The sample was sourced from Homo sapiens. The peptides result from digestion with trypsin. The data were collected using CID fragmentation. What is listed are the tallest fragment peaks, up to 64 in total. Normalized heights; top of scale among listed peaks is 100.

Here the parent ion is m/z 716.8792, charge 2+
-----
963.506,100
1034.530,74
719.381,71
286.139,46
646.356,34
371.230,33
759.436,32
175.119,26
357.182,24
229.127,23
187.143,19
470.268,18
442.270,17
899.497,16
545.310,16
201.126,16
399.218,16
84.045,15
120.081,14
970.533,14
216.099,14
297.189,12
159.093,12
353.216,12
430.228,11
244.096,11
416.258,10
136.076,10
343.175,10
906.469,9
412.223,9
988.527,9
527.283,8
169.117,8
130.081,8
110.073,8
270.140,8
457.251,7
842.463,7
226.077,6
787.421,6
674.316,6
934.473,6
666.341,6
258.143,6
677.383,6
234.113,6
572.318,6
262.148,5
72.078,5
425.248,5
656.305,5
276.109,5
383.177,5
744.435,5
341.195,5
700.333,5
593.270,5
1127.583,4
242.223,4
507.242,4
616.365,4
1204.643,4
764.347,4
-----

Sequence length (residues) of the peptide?
It contains 13 residues.

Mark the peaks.
963.506 = y8; 1034.530 = y9; 286.139 = b3; 646.356 = y5; 371.230 = a4; 759.436 = y6; 175.119 = y1; 470.268 = b5; 442.270 = a5; 899.497 = y8-CH4SO; 545.310 = y4; 201.126 = a2; 399.218 = b4; 84.045 = E-H2O immonium; 970.533 = y9-CH4SO; 416.258 = y3; 906.469 = y7; 527.283 = b6; 674.316 = b7; 258.143 = a3; 656.305 = b7-H2O; 1204.643 = y11

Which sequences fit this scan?
LDGLAGM(+15.99)LTEQLR, 99%

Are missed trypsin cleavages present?
Missed sites: 0.

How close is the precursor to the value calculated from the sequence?
With a calculated m/z of 716.8769, the error comes to +3.3 ppm.

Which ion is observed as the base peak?
The m/z 963.506 peak is y8, meaning the last 8 residues (GMLTEQLR), charge 1+.

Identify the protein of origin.
Intraflagellar transport protein 70A (IFT70A, Q86WT1), residues 379 to 391.